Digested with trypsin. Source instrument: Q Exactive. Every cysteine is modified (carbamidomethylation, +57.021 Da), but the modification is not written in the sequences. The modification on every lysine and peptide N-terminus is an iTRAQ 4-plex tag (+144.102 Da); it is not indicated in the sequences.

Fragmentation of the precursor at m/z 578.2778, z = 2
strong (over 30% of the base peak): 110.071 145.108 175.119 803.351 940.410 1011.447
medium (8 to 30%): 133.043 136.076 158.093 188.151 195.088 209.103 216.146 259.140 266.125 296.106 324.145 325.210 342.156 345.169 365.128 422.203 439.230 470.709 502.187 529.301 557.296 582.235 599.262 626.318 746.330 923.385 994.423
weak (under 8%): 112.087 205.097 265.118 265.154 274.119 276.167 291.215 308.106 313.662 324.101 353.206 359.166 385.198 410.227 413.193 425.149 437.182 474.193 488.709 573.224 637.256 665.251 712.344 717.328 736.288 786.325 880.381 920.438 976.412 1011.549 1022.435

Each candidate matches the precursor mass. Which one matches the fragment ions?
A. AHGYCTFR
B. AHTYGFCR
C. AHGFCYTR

Chosen: C (AHGFCYTR).

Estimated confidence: 99%
Fragment ions: 803.351 -> y6; 940.410 -> y7; 110.071 -> Imm-H; 175.119 -> y1; 145.108 -> cleaved tag; 188.151 -> a1; 365.128 -> int GFC; 746.330 -> y5; 216.146 -> b1; 136.076 -> Imm-Y; 195.088 -> int HG; 133.043 -> Imm-C(cam); 259.140 -> y2-17; 599.262 -> y4; 470.709 -> y7^2; 158.093 -> y1-17; 557.296 -> b4; 296.106 -> int CY-28; 422.203 -> y3-17; 923.385 -> y7-17; 342.156 -> int HGF; 439.230 -> y3; 529.301 -> a4; 582.235 -> y4-17; 325.210 -> a2; 502.187 -> int HGFC; 276.167 -> y2; 410.227 -> b3; 786.325 -> y6-17; 308.106 -> int FC; 359.166 -> b5^2; 353.206 -> b2; 717.328 -> b5; 324.101 -> int CY; 425.149 -> int CYT; 265.118 -> int YT; 112.087 -> Imm-R-17; 205.097 -> int GF